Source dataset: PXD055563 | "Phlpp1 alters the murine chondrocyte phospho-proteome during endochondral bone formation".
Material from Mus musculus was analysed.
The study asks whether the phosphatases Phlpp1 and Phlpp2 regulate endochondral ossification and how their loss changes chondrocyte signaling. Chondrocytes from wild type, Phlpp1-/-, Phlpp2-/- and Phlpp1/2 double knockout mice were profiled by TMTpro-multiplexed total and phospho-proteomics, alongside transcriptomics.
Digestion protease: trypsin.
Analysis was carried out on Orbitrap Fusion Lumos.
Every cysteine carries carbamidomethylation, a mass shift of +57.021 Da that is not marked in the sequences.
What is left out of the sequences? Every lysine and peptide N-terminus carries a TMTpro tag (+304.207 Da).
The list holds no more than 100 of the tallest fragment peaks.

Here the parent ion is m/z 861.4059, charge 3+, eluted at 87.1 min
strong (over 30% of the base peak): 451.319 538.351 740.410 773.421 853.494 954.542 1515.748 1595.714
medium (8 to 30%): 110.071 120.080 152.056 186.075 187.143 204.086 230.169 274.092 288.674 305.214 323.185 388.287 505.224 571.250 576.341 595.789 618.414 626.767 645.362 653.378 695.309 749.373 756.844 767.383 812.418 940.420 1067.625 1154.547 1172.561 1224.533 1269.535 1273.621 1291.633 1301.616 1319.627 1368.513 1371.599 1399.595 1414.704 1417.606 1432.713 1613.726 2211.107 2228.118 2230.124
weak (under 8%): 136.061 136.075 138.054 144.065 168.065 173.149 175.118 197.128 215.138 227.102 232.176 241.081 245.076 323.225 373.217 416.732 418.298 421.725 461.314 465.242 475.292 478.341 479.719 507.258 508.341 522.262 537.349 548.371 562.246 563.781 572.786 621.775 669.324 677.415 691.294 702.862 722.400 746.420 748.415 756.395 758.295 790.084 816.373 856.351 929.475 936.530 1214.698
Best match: RDS(+79.97)QSS(+79.97)NEFLTISDSK
Assignment confidence: 0.85
Close rivals: RDS(+79.97)QS(+79.97)SNEFLTISDSK (0.15)
Same sequence; the site is what is uncertain.
Modified residues: phosphorylation on S3 and phosphorylation on S6
Formula: C90[13C]14H172N24[15N]4O43P2
Calculated monoisotopic mass: 2581.1959 Da
Precursor mass error: -0.0 ppm
Cleavages seen: 11 of 15
Protein match: BMP-2-inducible protein kinase (Bmp2k, Q91Z96)
Residues: 1008-1023
Measured neutral mass: 2581.196 Da
Ion assignments under the best match:
120.080  F immonium
288.674  b2^2+
305.214  intact tag
323.185  b3-H3PO4^2+
451.319  y1
461.314  b1
475.292  int FLTI
479.719  b5^2+
538.351  y2
571.250  b7-H3PO4^2+
576.341  b2
645.362  b3-H3PO4
653.378  y3
722.400  y4-H2O
740.410  y4
758.295  b9^2+
773.421  b4-H3PO4
816.373  b11-H3PO4^2+
853.494  y5
856.351  b11-H2O^2+
936.530  y6-H2O
940.420  b5-H2O
954.542  y6
1067.625  y7
1214.698  y8
1368.513  b8
1417.606  b9-H3PO4